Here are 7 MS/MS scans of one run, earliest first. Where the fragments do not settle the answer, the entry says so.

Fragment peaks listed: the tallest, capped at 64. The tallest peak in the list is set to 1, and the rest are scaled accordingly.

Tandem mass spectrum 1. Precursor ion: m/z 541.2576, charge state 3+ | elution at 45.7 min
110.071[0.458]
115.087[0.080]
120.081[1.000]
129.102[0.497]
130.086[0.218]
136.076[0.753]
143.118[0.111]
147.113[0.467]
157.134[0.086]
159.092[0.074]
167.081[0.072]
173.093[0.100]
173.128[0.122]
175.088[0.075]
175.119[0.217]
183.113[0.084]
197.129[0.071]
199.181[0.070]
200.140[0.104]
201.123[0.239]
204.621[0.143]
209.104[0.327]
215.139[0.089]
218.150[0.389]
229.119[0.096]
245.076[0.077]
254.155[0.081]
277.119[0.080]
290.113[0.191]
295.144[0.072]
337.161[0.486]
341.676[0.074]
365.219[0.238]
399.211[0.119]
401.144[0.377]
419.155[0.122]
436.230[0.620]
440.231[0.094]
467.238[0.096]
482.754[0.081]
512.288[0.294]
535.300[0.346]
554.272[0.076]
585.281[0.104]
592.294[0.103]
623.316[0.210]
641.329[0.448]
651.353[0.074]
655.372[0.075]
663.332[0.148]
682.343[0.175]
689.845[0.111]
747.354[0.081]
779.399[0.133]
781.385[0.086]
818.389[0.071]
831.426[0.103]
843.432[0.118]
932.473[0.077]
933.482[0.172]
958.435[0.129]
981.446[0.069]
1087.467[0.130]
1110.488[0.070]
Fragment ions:
- y1 +K, 147.113
- y2 +A, 218.150
- y3 +F, 365.219
- y3 2+, 183.113
- y4 +F, 512.288
- y5 +E, 641.329
- y8 +D[Dehydrated]GY, 958.435
- y9 +E, 1087.467
- b2 +AH, 209.104
- b3 +Q, 337.161
- b4 +V, 436.230
- b5 +V, 535.300
- b8 +ED[Dehydrated]G, 818.389
- b9 +Y, 981.446
- b10 +E, 1110.488
- y1-H2O, 129.102
- y1-NH3, 130.086
- y2-H2O, 200.140
- y2-NH3, 201.123
- y5-H2O, 623.316
- int(VE), 229.119
- int(EF), 277.119
- int(FF), 295.144
- immonium H, 110.071
- immonium F, 120.081
- immonium Y, 136.076
Peptide: AHQVVED[Dehydrated]GYEFFAK (prob. 75%); alternatively AHQVVE[Dehydrated]DGYEFFAK (prob. 10%)
The site of the modification is ambiguous.
Precursor neutral mass: 1620.751 Da

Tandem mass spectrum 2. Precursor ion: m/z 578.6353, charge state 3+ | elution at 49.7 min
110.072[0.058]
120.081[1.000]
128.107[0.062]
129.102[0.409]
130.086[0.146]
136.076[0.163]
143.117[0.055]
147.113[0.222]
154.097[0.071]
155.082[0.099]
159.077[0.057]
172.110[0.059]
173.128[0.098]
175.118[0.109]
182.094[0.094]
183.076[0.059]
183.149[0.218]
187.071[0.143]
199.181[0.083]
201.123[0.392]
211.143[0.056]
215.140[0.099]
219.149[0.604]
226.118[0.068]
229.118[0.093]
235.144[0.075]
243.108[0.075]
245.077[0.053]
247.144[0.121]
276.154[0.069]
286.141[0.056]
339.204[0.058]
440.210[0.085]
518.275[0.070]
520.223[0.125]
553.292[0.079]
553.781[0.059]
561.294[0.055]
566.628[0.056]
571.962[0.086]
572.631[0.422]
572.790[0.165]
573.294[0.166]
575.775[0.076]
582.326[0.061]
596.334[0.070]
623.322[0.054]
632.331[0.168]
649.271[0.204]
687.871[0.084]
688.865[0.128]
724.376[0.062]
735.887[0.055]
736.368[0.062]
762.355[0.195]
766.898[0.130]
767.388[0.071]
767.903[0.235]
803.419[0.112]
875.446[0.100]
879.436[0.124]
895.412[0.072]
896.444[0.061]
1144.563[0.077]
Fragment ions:
- y1 +R, 175.118
- y3 2+ +FE, 226.118
- y7, 879.436
- y8 2+ +R, 518.275
- y9 2+ +D, 575.775
- y10 2+ +I, 632.331
- y11 2+ +L, 688.865
- y12 2+ +A, 724.376
- y13 2+ +S, 767.903
- y14 2+ +A, 803.419
- y10-H2O 2+, 623.322
- b2-H2O, 182.094
- b2-NH3, 183.076
- a2, 172.110
- parent-H2O 3+, 572.631
- immonium F, 120.081
Peptide: QASALIDRP[Oxidation]APFFER (prob. 35%); alternatively QASALIDRPAP[Oxidation]FFER (prob. 35%)
The site of the modification is ambiguous.
Precursor neutral mass: 1732.884 Da

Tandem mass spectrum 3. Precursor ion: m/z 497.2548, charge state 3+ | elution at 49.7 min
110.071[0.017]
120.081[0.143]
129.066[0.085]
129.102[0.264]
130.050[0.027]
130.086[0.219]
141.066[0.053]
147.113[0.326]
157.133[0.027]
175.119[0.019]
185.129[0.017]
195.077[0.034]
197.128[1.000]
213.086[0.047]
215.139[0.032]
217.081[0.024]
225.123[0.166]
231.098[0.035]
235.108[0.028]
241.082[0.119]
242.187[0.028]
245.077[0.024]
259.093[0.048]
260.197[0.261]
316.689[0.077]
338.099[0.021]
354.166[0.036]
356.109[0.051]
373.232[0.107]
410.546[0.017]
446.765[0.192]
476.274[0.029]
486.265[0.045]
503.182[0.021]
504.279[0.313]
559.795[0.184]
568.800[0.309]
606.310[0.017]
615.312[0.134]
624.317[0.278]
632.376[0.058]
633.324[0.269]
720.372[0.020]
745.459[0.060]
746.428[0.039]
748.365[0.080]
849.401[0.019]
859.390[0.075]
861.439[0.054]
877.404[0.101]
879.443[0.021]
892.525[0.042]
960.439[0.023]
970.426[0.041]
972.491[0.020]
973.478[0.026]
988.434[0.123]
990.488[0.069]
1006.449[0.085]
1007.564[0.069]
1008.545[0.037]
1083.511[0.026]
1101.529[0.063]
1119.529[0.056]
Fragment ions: no ion series assigned
Peptide: unknown
Precursor neutral mass: 1488.743 Da

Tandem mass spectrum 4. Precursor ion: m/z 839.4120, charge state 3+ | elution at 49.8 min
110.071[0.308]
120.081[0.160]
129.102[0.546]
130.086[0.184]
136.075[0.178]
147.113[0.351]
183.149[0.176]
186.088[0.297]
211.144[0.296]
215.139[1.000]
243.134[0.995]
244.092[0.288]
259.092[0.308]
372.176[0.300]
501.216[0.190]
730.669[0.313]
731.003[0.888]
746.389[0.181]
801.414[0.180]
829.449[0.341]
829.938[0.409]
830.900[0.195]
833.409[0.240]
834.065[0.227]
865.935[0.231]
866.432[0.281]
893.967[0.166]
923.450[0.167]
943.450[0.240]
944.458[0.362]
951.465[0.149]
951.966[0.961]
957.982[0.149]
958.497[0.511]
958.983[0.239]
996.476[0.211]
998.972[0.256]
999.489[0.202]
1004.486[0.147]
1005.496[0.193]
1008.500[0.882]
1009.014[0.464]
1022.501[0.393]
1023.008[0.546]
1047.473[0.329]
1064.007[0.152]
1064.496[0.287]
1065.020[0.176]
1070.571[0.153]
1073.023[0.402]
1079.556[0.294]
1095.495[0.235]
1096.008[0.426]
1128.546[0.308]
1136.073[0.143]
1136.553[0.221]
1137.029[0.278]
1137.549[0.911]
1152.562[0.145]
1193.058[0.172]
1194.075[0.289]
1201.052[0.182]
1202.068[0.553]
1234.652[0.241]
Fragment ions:
- y14 2+, 801.414
- y15 2+ +E, 865.935
- y16 2+ +D, 923.450
- y17 2+ +G, 951.966
- y18 2+ +L, 1008.500
- y19 2+ +E, 1073.023
- y20 2+ +E, 1137.549
- y21 2+ +E, 1202.068
- b2 +IE, 243.134
- b3 +E, 372.176
- b4 +E, 501.216
- b21 2+, 1193.058
- y17-NH3 2+, 943.450
- y18-H2O 2+, 999.489
- y19-H2O 2+, 1064.007
- y19-NH3 2+, 1064.496
- y20-H2O 2+, 1128.546
- a2, 215.139
- parent-H2O 3+, 833.409
- int(EE), 259.092
- immonium H, 110.071
- immonium F, 120.081
- y15 2+ isotope, 866.432
Peptide: IEEELGDEARFAGH[Oxidation]NFRNPSVL (prob. 20%); alternatively IEEELGDEARFAGHNFRNP[Oxidation]SVL (prob. 15%)
The site of the modification is ambiguous.
Precursor neutral mass: 2515.214 Da

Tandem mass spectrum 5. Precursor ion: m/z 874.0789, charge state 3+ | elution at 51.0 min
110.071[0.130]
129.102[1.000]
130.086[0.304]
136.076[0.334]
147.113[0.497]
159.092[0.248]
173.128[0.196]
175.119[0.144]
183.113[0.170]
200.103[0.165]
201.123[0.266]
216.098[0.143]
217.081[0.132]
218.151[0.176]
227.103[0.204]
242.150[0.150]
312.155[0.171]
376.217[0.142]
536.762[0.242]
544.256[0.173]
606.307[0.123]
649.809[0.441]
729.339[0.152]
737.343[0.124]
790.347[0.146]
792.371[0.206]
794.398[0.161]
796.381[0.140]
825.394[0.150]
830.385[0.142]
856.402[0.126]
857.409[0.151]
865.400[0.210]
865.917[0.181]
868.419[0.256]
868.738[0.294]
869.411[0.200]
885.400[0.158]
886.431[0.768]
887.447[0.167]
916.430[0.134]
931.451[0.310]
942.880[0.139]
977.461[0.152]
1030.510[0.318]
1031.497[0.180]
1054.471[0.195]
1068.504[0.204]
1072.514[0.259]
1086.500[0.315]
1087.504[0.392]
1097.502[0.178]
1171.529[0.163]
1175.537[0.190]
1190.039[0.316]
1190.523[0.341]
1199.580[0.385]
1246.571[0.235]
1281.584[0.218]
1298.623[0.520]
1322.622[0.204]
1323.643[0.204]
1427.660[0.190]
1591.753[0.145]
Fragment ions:
- y1 +K, 147.113
- y8, 886.431
- y9 +W, 1072.514
- y9 2+, 536.762
- y11 +PE, 1298.623
- y11 2+, 649.809
- y12 +E, 1427.660
- y20 2+, 1190.039
- y21 2+ +L, 1246.571
- b8, 931.451
- b9 +V, 1030.510
- b11 +YE, 1322.622
- b15 2+, 916.430
- y1-H2O, 129.102
- y1-NH3, 130.086
- y8-NH3, 869.411
- y11-NH3, 1281.584
- b20-H2O 2+, 1171.529
- parent-NH3 3+, 868.419
- int(LS-CO), 173.128
- int(LS-H2O), 183.113
- int(LS), 201.123
- int(SE), 217.081
- int(EP), 227.103
- int(LQ), 242.150
- immonium Y, 136.076
- immonium W, 159.092
Peptide: KLSECLQEVYEPEWPGRDEANK (prob. 90%)
Modifications: none
Explained intensity: 55%
Organism: Mus musculus
Precursor neutral mass: 2619.215 Da

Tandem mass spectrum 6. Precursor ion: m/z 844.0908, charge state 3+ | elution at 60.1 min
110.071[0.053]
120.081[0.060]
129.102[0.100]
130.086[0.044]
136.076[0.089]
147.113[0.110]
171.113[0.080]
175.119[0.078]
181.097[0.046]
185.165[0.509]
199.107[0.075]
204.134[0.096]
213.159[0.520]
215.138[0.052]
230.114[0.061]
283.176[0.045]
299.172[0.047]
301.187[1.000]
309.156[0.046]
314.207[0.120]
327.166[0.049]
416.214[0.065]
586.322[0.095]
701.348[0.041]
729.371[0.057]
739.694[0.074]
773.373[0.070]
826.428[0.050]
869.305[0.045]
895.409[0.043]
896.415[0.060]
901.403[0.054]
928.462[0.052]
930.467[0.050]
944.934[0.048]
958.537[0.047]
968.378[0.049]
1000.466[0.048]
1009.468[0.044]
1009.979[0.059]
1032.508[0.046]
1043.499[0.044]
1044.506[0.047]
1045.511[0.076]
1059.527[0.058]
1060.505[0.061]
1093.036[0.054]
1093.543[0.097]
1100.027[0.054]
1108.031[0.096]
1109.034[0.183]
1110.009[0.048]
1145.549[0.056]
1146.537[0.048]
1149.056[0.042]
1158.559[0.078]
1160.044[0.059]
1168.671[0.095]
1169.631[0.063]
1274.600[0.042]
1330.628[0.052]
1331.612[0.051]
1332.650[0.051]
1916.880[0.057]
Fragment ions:
- y1 +K, 147.113
- y2 +G, 204.134
- y3 +P, 301.187
- y4 +D, 416.214
- y6 +GL, 586.322
- y7 +D, 701.348
- y16 2+, 896.415
- y18 2+ +QV, 1009.979
- y19 2+ +T, 1060.505
- y20 2+ +P, 1109.034
- y20 3+, 739.694
- y21 3+ +T, 773.373
- b2 +VL, 213.159
- b3 +T, 314.207
- y1-H2O, 129.102
- y1-NH3, 130.086
- y3-H2O, 283.176
- y20-H2O 2+, 1100.027
- a2, 185.165
- int(GL), 171.113
- int(TP-H2O), 181.097
- int(TP), 199.107
- int(LT), 215.138
- int(TQ), 230.114
- int(PTQ-H2O), 309.156
- int(PTQ), 327.166
Peptide: VLTPTQVM[Oxidation]NRPSSISW[Oxidation]DGLDPGK (prob. 50%); alternatively VLTPTQVM[Oxidation]NRP[Oxidation]SSISWDGLDPGK (prob. 15%); alternatively VLTPTQVMNRP[Oxidation]SSISW[Oxidation]DGLDPGK (prob. 5%)
The site of the modification is ambiguous.
Precursor neutral mass: 2529.251 Da

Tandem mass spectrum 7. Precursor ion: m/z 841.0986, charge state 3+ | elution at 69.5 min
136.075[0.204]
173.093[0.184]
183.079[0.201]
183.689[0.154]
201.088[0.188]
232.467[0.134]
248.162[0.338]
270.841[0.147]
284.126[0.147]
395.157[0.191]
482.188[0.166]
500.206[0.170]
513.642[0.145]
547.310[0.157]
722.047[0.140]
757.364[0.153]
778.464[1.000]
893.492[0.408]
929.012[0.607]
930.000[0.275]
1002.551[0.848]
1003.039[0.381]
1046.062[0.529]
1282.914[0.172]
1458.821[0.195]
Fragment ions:
- y2 +TK, 248.162
- y5 +ALD, 547.310
- y14 2+, 778.464
- y16 2+ +S[Formyl]D, 893.492
- y17 2+ +A, 929.012
- y18 2+ +F, 1002.551
- y19 2+ +S, 1046.062
- b2 +EA, 201.088
- b2-H2O, 183.079
- b3-H2O, 284.126
- a2, 173.093
- immonium Y, 136.075
Peptide: EATESFAS[Formyl]DPILYRPVAVALDTK (prob. 40%)
Precursor neutral mass: 2520.274 Da

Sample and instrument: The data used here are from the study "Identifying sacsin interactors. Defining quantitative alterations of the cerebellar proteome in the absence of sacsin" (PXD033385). Species listed for the study: Homo sapiens and Mus musculus. Conditions of this sample: strain: C57BL/6; material: cerebellum; genotype: wild type; extract: whole tissue lysate (8 M urea); method: Orbitrap Exploris 480. The digest was prepared with trypsin. Fragmentation was carried out by HCD.